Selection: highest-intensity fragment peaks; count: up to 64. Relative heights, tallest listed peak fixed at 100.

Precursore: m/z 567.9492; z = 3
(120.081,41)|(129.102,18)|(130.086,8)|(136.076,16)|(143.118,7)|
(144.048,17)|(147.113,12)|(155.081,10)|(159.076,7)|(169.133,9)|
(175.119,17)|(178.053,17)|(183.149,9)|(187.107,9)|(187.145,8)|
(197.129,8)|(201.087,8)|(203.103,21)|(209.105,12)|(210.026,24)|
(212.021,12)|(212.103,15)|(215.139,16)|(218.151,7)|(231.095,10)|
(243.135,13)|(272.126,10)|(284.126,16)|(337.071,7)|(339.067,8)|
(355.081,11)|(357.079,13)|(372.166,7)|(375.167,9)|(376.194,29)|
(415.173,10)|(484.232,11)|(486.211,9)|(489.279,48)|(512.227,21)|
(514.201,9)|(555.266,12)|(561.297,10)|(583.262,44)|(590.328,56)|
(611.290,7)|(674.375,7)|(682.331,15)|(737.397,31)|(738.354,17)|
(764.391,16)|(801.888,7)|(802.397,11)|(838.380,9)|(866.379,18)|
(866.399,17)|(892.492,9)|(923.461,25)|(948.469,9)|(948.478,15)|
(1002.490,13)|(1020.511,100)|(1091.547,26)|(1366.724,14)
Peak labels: 175.119 is y1 +R, 376.194 is y3 +NS, 489.279 is y4 +L, 590.328 is y5 +T, 737.397 is y6 +F, 923.461 is y8 +GE, 1020.511 is y9 +P, 1091.547 is y10 +A, 801.888 is y14^2, 197.129 is b2 +VP, 611.290 is b5 +NYH, 682.331 is b6 +A, 169.133 is a2, 155.081 is internal PG, 187.145 is internal TL-CO, 209.105 is internal HA, 212.103 is internal PN, 215.139 is internal TL, 284.126 is internal PGE, 372.166 is internal YHA, 375.167 is internal PNY, 415.173 is internal NYH, 486.211 is internal NYHA, 512.227 is internal PNYH, 583.262 is internal PNYHA, 120.081 is imm(F), 136.076 is imm(Y), 802.397 is y14^2+i
Match: VPNYHAPGEFTLNSR, 99%
Mass error: -0.8 ppm; Share of listed intensity explained: 59%; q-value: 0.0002

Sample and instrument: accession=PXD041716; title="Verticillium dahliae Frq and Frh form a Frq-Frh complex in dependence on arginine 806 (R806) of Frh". In terms of species, the sample is from Verticillium dahliae JR2. Conditions of this sample: strain: JR2; material: mycelium; medium: simulated xylem medium; time: 2 days; extract: GFP pull-down eluate. Protease for the digest: trypsin. MS used: Q Exactive HF. Fragment peaks have been charge-reduced to 1+ wherever their charge could be determined.